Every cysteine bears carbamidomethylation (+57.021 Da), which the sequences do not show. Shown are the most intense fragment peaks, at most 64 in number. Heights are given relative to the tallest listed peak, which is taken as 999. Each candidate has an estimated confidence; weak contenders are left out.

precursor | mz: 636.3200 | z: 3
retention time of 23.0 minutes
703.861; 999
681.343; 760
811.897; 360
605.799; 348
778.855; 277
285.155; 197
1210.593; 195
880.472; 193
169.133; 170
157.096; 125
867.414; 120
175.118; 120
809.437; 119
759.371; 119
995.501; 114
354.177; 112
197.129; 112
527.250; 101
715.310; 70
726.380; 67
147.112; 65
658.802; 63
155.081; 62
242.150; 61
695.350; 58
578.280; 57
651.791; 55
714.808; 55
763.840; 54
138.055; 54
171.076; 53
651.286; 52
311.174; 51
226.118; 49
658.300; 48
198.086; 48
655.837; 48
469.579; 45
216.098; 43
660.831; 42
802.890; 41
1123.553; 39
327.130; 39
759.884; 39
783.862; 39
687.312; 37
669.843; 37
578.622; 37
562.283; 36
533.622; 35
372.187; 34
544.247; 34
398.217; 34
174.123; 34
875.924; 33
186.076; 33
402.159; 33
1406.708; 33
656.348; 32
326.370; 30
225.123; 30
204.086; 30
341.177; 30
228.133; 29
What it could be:
- (+43.01)-IQSEPVSQDAKPTGHNR (prob. 99%)
PTMs: carbamylation on the N-terminus | Chemical formula: C78H127N27O29 | Calculated mass: 1905.9293 Da | Precursor error: +4.6 ppm | Matched intensity: 70% | Bonds covered: 11 of 16 | From protein: Supervillin (SVIL, O95425) | Protein positions: 519-535 | Measured neutral mass: 1905.938 Da
Peaks accounted for:
- b1, 157.096
- internal PV-28, 169.133
- y1, 175.118
- internal PV, 197.129
- internal QS-18, 198.086
- internal QS, 216.098
- b2, 285.155
- y6^2, 341.177
- b3-18, 354.177
- b3, 372.187
- internal SQDA, 402.159
- y10^2, 562.283
- y11^2, 605.799
- y6, 681.343
- y13-17^2, 695.350
- y13^2, 703.861
- y14-18^2, 759.371
- y15-18^2, 802.890
- y7, 809.437
- y15^2, 811.897
- y16-17^2, 867.414
- y16^2, 875.924
- y8, 880.472
- y9, 995.501
- y10, 1123.553
- y11, 1210.593
- y13, 1406.708

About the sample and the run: Organism: Homo sapiens. Sample conditions: material: saphenous vein tissue; clinical group: normal saphenous vein; extract: 4 M guanidine hydrochloride extract. Method used for fragmentation: HCD.